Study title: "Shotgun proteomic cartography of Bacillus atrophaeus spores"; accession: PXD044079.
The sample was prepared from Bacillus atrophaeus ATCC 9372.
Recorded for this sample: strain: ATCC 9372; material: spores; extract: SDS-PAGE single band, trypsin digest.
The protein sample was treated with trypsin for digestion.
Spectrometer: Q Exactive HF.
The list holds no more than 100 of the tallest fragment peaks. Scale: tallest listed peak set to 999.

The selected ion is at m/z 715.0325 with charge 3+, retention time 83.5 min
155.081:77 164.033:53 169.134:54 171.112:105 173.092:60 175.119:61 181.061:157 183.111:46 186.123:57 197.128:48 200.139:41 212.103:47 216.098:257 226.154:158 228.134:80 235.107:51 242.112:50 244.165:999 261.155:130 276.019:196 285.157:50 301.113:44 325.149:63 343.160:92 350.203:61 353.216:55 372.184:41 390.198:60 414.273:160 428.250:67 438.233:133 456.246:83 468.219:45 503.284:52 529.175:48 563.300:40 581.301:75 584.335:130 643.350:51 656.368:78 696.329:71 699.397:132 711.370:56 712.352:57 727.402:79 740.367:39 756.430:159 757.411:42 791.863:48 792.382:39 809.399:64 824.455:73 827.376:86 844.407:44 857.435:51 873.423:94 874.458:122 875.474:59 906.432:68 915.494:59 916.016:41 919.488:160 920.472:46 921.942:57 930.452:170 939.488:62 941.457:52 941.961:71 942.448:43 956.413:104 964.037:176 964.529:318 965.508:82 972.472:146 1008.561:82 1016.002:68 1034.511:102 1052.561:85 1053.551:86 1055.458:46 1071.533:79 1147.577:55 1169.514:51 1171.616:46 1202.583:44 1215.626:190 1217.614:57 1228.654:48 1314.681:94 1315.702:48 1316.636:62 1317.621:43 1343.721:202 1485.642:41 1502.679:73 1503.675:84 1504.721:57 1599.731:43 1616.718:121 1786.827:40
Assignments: [(244.165, "y2"), (711.370, "y6"), (824.455, "y7"), (939.488, "y8"), (1052.561, "y9"), (1215.626, "y10"), (1314.681, "y11"), (873.423, "y15 2+"), (930.452, "y16 2+"), (171.112, "b2"), (226.154, "y2-H2O"), (921.942, "y16-NH3 2+"), (438.233, "b5-NH3"), (1502.679, "b14-NH3"), (941.457, "b17-H2O 2+"), (941.961, "b17-NH3 2+"), (301.113, "NGE internal"), (468.219, "SHKD internal"), (1503.675, "b14-NH3 M+1")]
Best hit: LGINGENMVYLDLSHKDPK
How sure: 0.99
Modifications: none; Formula: C94H151N25O30S; Calculated mass: 2142.0779 Da; Protein match: succinate dehydrogenase (sdhA, A0ABM5M012); Protein positions: 301-319; Organism: Bacillus atrophaeus; Neutral mass: 2142.076 Da